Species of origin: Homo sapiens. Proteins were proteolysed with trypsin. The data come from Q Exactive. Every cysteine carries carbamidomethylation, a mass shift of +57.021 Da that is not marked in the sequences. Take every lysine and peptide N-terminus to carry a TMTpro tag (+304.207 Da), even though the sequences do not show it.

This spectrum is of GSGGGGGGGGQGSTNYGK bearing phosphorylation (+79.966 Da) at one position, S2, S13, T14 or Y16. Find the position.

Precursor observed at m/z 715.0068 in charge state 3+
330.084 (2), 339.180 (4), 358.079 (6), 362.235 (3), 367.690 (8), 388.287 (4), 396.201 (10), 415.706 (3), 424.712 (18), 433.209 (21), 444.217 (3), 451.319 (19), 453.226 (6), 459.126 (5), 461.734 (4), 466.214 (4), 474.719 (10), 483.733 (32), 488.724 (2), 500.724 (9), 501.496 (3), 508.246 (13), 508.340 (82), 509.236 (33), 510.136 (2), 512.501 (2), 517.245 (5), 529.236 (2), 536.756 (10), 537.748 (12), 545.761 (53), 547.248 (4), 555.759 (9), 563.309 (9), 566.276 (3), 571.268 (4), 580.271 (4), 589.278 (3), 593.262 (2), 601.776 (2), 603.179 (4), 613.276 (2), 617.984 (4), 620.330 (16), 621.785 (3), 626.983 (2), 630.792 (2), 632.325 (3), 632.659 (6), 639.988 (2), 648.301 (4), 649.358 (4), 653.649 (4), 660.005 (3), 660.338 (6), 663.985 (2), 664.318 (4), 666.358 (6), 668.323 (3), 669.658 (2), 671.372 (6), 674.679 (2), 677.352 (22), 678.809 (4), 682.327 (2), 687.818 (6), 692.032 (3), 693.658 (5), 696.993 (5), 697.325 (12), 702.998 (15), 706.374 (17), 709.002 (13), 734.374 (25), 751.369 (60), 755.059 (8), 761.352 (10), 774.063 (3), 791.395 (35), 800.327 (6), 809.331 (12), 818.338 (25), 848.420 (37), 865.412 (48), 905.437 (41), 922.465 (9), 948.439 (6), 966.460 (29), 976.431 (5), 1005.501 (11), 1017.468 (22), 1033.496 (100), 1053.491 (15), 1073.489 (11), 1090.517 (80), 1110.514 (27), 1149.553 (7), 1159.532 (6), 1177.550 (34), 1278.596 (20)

It is Y16, and not T14, that fits y4^2+ at 433.209, y3 at 751.369 and y4 at 865.412. The signal assigned to y3 at 751.369, y4 at 865.412 and b13 at 1177.550 is compatible with Y16 and not with S13. Judged by y3 at 751.369, b11 at 1033.496 and b12 at 1090.517, the fit is to Y16 and not to S2. So it is Y16: GSGGGGGGGGQGSTNY(ph)GK.

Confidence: 0.99
Assigned peaks: 330.08: int NY(ph)-CO | 358.08: int NY(ph) | 362.24: b1 | 433.21: y4^2+ | 451.32: y1 | 459.13: int TNY(ph) | 483.73: y5^2+ | 508.34: y2 | 547.25: y7-NH3^2+ | 555.76: y7^2+ | 563.31: b4 | 620.33: b5 | 648.30: y9^2+ | 649.36: a6 | 677.35: b6 | 706.37: a7 | 709.00: prec-H2O^3+ | 734.37: b7 | 751.37: y3 | 791.40: b8 | 848.42: b9 | 865.41: y4 | 905.44: b10 | 966.46: y5 | 1005.50: a11 | 1033.50: b11 | 1053.49: y6 | 1073.49: b12-NH3 | 1090.52: b12 | 1110.51: y7 | 1149.55: a13 | 1159.53: b13-H2O | 1177.55: b13 | 1278.60: b14